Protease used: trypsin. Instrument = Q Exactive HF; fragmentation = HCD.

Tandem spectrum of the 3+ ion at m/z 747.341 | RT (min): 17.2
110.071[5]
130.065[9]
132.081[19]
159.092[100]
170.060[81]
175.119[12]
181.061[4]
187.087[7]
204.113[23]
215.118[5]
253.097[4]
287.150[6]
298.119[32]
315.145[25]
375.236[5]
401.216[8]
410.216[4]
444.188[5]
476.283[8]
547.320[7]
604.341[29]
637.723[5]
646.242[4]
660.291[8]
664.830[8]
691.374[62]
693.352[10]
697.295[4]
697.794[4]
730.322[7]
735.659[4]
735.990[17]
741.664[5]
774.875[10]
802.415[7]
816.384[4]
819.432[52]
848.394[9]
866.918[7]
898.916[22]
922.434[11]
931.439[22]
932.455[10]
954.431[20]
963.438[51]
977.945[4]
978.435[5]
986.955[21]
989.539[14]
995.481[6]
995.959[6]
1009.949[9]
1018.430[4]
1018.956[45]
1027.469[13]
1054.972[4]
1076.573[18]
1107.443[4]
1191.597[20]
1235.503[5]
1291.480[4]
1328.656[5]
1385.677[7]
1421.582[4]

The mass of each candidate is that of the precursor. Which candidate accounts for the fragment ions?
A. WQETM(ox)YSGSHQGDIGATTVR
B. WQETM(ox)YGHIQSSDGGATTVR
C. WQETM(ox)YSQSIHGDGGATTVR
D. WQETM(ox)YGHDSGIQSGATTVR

(D)
Per candidate, the matched b and y ions number 14 for A, 17 for B, 14 for C and 22 for D.

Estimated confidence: 0.99
Peak assignments: 159.092 immonium W | 691.374 y7+ | 819.432 y8+ | 963.438 y18++ | 1018.956 y19-NH3++ | 298.119 b2-NH3+ | 604.341 y6+ | 315.145 b2+ | 898.916 y17++ | 931.439 y18-CH4SO++ | 954.431 y18-H2O++ | 1191.597 y12+ | 1076.573 y11+ | 989.539 y10+ | 1027.469 y19++ | 175.119 y1+ | 774.875 y15++ | 848.394 y16++ | 476.283 y4+ | 401.216 y8-H2O++ | 664.830 y13++ | 1385.677 y14+ | 866.918 y17-CH4SO++ | 547.320 y5+ | 287.150 a2+ | 375.236 y3+ | 444.188 b3+ | 1328.656 y13+ | 741.664 precursor-NH3+++ | 110.071 immonium H | 1291.480 b11-NH3+ | 1421.582 b12+ | 646.242 b11-NH3++ | 410.216 y8++